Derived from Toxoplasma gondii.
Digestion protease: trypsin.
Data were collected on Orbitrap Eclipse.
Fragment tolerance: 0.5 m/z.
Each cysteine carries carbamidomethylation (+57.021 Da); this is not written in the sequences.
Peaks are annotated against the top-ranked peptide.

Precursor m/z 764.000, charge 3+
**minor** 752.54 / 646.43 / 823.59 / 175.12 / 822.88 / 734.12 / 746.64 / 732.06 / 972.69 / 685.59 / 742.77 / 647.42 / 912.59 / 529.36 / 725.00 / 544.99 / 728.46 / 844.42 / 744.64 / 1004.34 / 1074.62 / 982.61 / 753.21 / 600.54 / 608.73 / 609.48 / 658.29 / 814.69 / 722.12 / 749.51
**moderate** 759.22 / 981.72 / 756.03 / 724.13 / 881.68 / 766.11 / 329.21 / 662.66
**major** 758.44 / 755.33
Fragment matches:
| m/z | ion |
|---|---|
| 175.12 | y1 |
| 329.21 | y3 |
| 529.36 | b4 |
| 608.73 | b10++ |
| 646.43 | y6 |
| 647.42 | y6 13C |
| 658.29 | b5 |
| 722.12 | b12++ |
| 724.13 | y13++ |
| 758.44 | prec-H2O+++ |
| 822.88 | b14++ |
| 844.42 | b7 |
| 881.68 | y16++ |
| 981.72 | b17++ |
| 1074.62 | y10 |
Proposed peptides:
- QREDEGESREPESDSTEPGR, probability 90%
Modified residues: none | Formula: C88H140N30O42 | Intensity explained: 51% | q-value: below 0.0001 | Source protein: Micronemal protein 6 (MIC6, Q9XYH7) | Organism: Toxoplasma gondii | Order taken from the database: Q1-D4, G6-E7, S8-E10, P11-E12, S13-D14, S15-E17, P18-G19